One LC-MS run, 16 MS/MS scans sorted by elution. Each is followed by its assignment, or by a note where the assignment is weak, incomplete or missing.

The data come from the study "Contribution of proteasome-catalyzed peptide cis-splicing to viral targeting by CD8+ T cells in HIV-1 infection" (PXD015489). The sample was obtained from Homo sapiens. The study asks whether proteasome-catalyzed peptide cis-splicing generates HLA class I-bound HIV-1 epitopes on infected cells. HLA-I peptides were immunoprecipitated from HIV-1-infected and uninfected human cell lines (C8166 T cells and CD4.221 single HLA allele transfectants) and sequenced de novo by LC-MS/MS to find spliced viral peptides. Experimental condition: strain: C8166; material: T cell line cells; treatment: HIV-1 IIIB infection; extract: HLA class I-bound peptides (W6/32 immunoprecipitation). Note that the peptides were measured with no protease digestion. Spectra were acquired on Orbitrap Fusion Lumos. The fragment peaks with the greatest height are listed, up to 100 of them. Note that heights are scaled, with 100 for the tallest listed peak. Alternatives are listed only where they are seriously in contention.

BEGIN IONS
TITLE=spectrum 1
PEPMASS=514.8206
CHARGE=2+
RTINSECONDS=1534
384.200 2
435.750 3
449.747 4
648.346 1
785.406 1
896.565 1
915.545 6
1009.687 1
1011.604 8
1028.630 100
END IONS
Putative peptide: unidentified
Neutral mass: 1027.627 Da

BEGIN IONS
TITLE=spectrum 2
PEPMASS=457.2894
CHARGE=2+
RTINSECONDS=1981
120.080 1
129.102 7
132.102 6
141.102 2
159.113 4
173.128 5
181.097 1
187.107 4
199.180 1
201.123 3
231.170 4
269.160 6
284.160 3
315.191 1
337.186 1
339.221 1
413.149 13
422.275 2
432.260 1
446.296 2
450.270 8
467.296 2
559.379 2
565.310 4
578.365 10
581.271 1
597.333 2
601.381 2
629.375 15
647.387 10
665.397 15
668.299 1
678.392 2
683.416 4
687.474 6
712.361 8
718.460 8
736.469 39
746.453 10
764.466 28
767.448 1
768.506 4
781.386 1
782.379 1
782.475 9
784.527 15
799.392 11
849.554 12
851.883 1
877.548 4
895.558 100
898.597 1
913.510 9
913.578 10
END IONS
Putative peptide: EPKLKSVL
Probability correct: 99%
Close rivals: n/a
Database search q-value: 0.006 | Neutral mass: 912.564 Da
Matched peaks:
ion	m/z
y1	132.102
y2	231.170
b3-H2O	337.186
y4	446.296
b4-H2O	450.270
y5	559.379
b5-H2O	578.365
b6-H2O	665.397
y6	687.474
b7-H2O	764.466
b7	782.475
y7	784.527

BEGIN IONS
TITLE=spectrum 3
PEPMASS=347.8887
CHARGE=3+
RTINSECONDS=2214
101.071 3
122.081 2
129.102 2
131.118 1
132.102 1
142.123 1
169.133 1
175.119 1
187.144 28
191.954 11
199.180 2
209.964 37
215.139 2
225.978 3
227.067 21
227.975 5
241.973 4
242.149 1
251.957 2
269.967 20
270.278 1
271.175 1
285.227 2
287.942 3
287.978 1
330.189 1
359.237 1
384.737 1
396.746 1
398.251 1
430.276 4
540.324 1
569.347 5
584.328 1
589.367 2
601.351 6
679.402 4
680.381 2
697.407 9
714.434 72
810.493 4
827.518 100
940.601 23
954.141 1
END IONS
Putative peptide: TLLQRAARL
Probability correct: 98%
Close rivals: n/a
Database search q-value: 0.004 | Neutral mass: 1040.644 Da
Matched peaks:
ion	m/z
Imm-Q	101.071
y1	132.102
a2	187.144
b2	215.139
internal LQ	242.149
y2-NH3	271.175
y3	359.237
internal LQR	398.251
y4	430.276
y5-NH3	569.347
y6-NH3	697.407
y6	714.434
y7-NH3	810.493
y7	827.518
y8	940.601

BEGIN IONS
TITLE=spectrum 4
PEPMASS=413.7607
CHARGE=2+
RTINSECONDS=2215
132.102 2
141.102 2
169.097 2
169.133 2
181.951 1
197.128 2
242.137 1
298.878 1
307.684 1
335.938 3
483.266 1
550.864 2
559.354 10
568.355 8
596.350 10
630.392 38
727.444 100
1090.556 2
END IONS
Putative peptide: VPAARSIL
Probability correct: 55%
Close rivals: VPAGTRLL, probability 35%; VPASIRAI, probability 5%
Neutral mass: 825.507 Da
Matched peaks, assuming the first:
ion	m/z
y1	132.102
internal PA-CO	141.102
internal PA	169.097
a2	169.133
b2	197.128
internal PAARS	483.266
y5	559.354
internal PAARSI	596.350
y6	630.392
y7	727.444

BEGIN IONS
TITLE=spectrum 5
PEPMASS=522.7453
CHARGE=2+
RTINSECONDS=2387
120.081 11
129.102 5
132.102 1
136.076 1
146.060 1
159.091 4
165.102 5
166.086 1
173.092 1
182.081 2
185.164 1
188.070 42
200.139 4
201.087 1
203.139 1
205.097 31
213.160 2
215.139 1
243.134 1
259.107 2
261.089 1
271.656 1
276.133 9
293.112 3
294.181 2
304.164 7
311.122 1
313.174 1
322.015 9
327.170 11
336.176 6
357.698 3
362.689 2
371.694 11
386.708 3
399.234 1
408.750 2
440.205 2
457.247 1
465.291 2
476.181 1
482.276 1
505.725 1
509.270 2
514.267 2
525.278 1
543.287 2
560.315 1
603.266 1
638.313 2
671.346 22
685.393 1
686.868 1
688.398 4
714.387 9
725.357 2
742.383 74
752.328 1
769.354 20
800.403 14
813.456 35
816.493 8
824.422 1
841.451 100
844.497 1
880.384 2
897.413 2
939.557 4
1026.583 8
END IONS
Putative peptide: FQMESQKF
Probability correct: 90%
Close rivals: n/a
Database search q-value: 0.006 | Protein's organism: Homo sapiens | Neutral mass: 1043.476 Da
Matched peaks:
ion	m/z
Imm-F	120.081
y1	166.086
b2-NH3	259.107
b2	276.133
y2	294.181
b7++	440.205
y4	509.270
y5	638.313
y6-NH3	752.328
y6	769.354
y7-NH3	880.384
y7	897.413

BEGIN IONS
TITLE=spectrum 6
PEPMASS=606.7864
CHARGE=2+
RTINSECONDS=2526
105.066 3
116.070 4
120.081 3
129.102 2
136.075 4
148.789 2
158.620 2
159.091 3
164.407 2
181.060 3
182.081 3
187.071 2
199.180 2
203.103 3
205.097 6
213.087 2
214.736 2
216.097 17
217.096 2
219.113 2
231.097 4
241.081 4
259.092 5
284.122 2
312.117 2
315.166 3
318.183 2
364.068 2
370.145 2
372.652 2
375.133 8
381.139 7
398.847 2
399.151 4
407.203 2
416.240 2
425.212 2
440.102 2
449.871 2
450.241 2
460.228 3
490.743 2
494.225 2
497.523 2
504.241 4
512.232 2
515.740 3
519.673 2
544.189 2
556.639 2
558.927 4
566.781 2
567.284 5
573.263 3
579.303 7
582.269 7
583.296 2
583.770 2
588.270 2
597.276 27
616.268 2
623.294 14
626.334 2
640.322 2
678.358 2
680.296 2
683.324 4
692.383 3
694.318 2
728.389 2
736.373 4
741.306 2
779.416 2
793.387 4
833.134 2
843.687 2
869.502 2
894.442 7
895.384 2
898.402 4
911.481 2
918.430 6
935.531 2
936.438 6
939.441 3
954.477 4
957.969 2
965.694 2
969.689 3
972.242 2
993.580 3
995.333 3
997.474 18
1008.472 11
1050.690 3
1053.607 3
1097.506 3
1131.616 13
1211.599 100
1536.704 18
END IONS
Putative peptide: SQVEGEHQLW
Probability correct: 70%
Close rivals: n/a
Neutral mass: 1211.558 Da
Matched peaks:
ion	m/z
Imm-W	159.091
y1	205.097
b2	216.097
b3	315.166
y2	318.183
y4	583.296
b8	895.384
y7	898.402
y8	997.474
b9	1008.472

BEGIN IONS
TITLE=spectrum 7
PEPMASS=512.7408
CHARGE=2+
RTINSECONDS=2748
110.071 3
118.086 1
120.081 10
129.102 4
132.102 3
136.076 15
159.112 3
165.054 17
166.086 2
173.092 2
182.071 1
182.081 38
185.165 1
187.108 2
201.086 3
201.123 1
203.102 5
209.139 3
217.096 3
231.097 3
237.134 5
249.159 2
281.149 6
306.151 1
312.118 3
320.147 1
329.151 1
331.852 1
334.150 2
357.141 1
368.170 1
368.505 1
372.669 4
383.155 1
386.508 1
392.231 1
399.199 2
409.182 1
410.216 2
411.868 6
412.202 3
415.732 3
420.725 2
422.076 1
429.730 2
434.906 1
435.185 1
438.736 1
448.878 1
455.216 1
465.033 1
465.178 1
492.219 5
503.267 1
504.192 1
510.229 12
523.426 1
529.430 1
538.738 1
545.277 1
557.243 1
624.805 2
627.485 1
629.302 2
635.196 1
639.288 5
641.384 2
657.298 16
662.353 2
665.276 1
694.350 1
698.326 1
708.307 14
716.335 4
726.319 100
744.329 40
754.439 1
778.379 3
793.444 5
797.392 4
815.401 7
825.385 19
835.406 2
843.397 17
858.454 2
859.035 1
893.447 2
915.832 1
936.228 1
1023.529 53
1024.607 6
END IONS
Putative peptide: no confident match
Neutral mass: 1023.467 Da

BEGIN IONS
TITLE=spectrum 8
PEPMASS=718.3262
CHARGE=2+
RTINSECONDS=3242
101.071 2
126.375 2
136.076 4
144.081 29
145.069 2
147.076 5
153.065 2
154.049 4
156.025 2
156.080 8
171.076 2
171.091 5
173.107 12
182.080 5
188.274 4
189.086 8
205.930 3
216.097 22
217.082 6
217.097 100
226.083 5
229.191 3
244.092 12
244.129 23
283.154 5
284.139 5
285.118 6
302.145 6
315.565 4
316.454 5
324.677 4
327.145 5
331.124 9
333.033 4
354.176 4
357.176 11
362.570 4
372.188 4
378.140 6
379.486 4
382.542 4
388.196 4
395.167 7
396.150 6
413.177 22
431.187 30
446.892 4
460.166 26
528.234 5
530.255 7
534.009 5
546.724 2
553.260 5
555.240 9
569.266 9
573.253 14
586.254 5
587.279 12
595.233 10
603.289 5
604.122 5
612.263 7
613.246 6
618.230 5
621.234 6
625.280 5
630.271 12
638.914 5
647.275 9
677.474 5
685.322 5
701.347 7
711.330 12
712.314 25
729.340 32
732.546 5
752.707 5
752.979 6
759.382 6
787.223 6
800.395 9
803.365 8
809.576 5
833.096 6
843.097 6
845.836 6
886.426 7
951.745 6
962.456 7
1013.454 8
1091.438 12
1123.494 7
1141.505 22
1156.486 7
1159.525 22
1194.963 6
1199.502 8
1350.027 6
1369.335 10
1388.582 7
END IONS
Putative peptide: not identified
Neutral mass: 1434.638 Da

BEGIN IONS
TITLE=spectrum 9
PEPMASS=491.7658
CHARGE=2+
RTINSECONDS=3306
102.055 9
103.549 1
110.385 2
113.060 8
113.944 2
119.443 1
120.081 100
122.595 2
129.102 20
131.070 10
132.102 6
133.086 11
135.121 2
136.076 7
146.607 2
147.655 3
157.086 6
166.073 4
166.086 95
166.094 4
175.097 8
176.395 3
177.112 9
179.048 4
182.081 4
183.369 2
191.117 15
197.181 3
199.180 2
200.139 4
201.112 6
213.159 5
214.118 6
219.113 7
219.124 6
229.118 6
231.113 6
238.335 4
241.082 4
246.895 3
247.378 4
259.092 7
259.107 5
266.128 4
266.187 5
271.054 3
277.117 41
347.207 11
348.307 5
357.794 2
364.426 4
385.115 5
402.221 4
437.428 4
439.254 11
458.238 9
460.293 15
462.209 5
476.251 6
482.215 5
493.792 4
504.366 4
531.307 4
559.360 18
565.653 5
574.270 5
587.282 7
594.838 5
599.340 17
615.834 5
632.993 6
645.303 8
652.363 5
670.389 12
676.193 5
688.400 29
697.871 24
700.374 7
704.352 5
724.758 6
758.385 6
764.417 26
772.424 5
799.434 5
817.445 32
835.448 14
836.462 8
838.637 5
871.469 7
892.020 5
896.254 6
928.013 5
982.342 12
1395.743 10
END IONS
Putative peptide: FAKLVEEF
Probability correct: 98%
Close rivals: n/a
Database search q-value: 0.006 | Protein's organism: Homo sapiens | Neutral mass: 981.517 Da
Matched peaks:
ion	m/z
Imm-E	102.055
Imm-F	120.081
y1	166.086
a2	191.117
internal AK	200.139
internal LV	213.159
b2	219.113
internal VE	229.118
internal EE-H2O	241.082
internal EE	259.092
y2-H2O	277.117
b3	347.207
b4	460.293
b5	559.360
b6-H2O	670.389
b6	688.400
y6	764.417
b7-H2O	799.434
b7	817.445
y7	835.448

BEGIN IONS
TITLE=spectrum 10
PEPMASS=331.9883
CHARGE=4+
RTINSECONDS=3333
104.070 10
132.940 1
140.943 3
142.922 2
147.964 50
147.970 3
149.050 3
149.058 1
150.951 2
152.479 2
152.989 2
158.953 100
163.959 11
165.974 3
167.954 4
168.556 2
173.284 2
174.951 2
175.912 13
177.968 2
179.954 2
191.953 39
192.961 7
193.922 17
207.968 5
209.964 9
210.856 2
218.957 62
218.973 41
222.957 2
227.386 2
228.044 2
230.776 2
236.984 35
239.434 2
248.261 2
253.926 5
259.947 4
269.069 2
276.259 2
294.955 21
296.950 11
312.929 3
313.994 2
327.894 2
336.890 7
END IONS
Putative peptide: no peptide assigned
Neutral mass: 1323.924 Da

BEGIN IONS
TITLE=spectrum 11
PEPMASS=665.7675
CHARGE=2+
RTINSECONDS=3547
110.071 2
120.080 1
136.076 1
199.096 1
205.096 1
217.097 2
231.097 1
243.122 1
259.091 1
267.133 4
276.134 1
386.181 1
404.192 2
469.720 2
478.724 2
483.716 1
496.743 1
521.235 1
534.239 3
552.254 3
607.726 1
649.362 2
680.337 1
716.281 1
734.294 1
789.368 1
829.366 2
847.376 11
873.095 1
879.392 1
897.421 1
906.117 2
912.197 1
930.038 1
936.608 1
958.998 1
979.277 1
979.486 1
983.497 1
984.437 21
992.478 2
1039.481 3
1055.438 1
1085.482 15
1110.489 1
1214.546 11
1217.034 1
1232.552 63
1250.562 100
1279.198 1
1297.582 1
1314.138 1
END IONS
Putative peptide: no confident match
Neutral mass: 1329.520 Da

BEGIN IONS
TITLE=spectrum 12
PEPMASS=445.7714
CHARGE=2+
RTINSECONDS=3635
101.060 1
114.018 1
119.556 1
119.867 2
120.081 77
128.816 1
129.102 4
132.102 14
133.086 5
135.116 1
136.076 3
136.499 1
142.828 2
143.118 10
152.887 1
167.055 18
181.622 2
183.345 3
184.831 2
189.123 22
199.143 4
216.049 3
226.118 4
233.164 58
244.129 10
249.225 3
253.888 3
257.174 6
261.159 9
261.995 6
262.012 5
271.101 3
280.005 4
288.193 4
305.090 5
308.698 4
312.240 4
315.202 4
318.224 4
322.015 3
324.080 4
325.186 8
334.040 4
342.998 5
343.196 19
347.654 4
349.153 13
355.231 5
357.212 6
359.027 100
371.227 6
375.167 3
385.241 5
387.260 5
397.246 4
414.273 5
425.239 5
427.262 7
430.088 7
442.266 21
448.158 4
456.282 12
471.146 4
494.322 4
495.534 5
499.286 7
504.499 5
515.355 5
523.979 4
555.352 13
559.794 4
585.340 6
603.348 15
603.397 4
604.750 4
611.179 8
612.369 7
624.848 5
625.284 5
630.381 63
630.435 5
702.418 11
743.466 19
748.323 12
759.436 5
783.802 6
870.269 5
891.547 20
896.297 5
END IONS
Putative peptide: FITGLAVGL
Probability correct: 80%
Close rivals: n/a
Neutral mass: 889.528 Da
Matched peaks:
ion	m/z
Imm-F	120.081
y1	132.102
y2	189.123
a2	233.164
b2	261.159
y3	288.193
internal TGLA	343.196
internal ITGL	385.241
b6-H2O	585.340
b6	603.348
y7-H2O	612.369
y7	630.381
b7	702.418
y8	743.466
b8	759.436

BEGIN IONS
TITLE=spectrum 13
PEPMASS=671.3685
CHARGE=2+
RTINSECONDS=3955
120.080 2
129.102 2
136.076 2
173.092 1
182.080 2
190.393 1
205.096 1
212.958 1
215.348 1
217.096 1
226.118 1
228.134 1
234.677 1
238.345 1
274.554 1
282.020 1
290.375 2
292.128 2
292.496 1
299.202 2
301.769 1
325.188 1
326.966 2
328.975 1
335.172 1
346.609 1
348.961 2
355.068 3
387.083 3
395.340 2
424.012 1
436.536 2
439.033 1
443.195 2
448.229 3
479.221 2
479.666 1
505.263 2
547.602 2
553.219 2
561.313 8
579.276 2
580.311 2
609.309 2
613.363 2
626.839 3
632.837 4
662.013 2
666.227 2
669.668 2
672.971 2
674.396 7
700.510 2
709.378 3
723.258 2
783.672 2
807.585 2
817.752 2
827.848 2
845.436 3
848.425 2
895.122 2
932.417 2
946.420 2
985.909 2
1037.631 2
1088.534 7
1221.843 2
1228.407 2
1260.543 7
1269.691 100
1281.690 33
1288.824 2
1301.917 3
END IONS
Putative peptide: unidentified
Neutral mass: 1340.722 Da

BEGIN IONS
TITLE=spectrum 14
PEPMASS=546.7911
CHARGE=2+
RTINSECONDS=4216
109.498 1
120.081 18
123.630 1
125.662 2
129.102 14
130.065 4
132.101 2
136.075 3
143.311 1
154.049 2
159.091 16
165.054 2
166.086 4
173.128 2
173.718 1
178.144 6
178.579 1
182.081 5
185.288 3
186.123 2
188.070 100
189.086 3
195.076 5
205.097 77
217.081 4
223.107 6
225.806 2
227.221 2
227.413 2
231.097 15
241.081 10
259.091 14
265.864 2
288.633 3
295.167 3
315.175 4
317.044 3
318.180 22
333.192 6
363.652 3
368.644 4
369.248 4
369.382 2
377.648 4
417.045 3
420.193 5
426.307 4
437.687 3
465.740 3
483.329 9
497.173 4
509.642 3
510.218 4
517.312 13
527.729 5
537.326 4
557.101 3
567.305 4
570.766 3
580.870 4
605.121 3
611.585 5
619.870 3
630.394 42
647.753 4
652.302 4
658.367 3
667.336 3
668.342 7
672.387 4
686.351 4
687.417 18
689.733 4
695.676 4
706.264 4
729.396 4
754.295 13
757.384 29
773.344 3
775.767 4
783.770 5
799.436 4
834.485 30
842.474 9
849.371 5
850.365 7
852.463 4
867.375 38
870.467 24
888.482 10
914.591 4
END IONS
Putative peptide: EEFGKLALW
Probability correct: 90%
Close rivals: n/a
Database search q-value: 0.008 | Protein's organism: Homo sapiens | Neutral mass: 1091.568 Da
Matched peaks:
ion	m/z
Imm-F	120.081
Imm-W	159.091
internal GK	186.123
y1	205.097
a2	231.097
b2-H2O	241.081
b2	259.091
y2	318.180
internal FGK	333.192
internal KLAL	426.307
y5	630.394
b6-H2O	686.351
y6	687.417
b7-H2O	757.384
y7	834.485
b8-H2O	870.467
b8	888.482

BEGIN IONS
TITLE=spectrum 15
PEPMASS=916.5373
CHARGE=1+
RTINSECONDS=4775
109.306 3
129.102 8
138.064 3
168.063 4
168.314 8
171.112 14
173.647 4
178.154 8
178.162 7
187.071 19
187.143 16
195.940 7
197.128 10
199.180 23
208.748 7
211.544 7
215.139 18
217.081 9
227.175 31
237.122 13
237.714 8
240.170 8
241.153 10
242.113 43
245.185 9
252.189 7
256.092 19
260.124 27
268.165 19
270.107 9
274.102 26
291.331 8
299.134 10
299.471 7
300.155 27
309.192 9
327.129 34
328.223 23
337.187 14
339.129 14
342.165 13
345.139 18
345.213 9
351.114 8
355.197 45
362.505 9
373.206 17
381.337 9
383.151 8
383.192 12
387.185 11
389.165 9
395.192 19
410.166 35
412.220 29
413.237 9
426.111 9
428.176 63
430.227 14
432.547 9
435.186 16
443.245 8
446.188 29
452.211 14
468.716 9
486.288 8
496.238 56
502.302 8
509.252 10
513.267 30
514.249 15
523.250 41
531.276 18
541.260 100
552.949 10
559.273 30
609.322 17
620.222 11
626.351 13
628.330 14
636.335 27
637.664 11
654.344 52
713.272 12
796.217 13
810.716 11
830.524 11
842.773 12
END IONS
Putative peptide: GESATIILL
Probability correct: 95%
Close rivals: n/a
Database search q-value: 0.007 | Protein's organism: Homo sapiens | Neutral mass: 915.530 Da
Matched peaks:
ion	m/z
b2	187.071
y2-H2O	227.175
internal SAT-H2O	242.113
y2	245.185
internal SAT	260.124
b3	274.102
b4-H2O	327.129
internal TII	328.223
b4	345.139
internal SATI	373.206
internal ESAT	389.165
b5-H2O	428.176
b5	446.188
a6	531.276
b6-H2O	541.260
b6	559.273
b7-H2O	654.344

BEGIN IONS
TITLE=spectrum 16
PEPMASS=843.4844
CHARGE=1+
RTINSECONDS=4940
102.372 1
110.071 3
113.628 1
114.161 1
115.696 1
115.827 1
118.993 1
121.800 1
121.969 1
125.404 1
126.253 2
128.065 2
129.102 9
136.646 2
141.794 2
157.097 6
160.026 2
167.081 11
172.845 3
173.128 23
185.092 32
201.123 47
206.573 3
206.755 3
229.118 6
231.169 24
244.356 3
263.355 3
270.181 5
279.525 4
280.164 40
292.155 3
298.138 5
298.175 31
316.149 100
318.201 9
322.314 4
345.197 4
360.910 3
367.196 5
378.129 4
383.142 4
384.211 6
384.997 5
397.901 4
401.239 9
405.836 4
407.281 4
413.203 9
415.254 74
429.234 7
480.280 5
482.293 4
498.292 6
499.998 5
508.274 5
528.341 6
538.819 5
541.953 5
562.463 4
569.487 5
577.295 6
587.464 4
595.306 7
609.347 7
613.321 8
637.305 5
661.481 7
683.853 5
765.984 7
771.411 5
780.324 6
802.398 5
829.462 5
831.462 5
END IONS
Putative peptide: SLDLPSLV
Probability correct: 90%
Close rivals: n/a
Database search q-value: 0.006 | Protein's organism: Homo sapiens | Neutral mass: 842.477 Da
Matched peaks:
ion	m/z
internal PS-CO	157.097
internal PS-H2O	167.081
a2	173.128
internal PS	185.092
b2	201.123
internal LD	229.118
y2	231.169
internal LPS-H2O	280.164
internal LPS	298.175
b3	316.149
y3	318.201
a4	401.239
internal DLPS	413.203
y4	415.254
b4	429.234
b5-H2O	508.274
y5	528.341
b6-H2O	595.306
b6	613.321